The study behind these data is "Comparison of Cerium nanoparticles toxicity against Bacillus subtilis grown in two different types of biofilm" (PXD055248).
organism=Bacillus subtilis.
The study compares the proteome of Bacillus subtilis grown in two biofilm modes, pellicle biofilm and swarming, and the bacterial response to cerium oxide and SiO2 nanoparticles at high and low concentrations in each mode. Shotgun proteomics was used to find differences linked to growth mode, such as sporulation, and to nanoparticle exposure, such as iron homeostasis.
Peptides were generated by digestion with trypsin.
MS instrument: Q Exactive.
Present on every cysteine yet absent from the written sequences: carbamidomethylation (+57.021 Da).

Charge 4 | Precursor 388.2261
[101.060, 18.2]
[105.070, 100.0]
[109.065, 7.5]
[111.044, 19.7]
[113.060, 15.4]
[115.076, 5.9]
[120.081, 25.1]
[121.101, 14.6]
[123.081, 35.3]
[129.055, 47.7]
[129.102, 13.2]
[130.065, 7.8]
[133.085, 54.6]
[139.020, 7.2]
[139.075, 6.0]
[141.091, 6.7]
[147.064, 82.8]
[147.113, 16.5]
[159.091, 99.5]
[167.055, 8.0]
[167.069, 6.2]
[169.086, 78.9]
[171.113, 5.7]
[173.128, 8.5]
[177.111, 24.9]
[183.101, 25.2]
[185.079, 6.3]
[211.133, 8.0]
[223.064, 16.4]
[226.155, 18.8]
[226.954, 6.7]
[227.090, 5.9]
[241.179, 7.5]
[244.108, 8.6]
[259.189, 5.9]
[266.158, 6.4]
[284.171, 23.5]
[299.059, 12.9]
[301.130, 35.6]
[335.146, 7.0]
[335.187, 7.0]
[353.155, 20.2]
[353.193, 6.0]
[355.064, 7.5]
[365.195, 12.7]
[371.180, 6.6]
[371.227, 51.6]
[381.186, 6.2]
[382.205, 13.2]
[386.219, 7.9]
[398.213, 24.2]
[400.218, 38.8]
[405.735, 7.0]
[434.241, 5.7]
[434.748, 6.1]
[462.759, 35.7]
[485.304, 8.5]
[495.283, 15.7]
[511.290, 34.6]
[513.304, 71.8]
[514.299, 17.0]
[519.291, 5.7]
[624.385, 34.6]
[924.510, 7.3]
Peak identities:
147.113  y1 +K
284.171  y2 +H
398.213  y3 +N
511.290  y4 +I
624.385  y5 +I
405.735  y6^2 +W
434.241  y7^2 +G
924.510  y8 +G
462.759  y8^2
519.291  y9^2 +L
226.155  b2 +KP
400.218  b4 +SS
513.304  b5 +I
129.102  y1-H2O
381.186  y3-NH3
105.070  b2-NH3^2
382.205  b4-H2O
485.304  a5
301.130  int GGW
365.195  int INH
371.227  int SILG
159.091  imm W
Match: KPSSILGGWIINHK
Conf.: 0.99
Molecular formula: C72H116N20O18
Error: -1.5 ppm
Matched intensity: 49%
Protein: Spore coat protein E (cotE, P14016)
Position in protein: 31-44